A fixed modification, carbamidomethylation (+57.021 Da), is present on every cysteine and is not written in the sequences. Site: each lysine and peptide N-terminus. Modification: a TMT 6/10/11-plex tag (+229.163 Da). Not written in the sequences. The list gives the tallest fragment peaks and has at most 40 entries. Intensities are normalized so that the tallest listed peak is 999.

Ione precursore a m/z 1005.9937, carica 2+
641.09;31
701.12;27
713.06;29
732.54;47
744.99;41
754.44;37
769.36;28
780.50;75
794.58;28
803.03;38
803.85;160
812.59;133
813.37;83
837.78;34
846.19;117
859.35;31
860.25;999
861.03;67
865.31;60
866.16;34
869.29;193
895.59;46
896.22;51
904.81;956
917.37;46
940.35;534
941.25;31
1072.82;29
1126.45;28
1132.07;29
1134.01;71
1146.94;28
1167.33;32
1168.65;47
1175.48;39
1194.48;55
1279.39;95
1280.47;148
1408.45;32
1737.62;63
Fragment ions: 1408.45 is y12, 865.31 is b5, 1279.39 is b8, 866.16 is b5 M+1
Likeliest peptide: VCNYVDWIQDTIAAN (0.60)
Neutral mass: 2009.973 Da

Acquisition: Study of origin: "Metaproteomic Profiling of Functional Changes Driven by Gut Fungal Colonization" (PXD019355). The sample was prepared from Mus musculus. Recorded for this sample: material: jejunal tissue. Proteolysis was carried out with trypsin. Spectra were acquired by CID fragmentation; the instrument was Orbitrap Fusion Lumos. Low-resolution MS/MS; allow 0.5 m/z on fragment masses.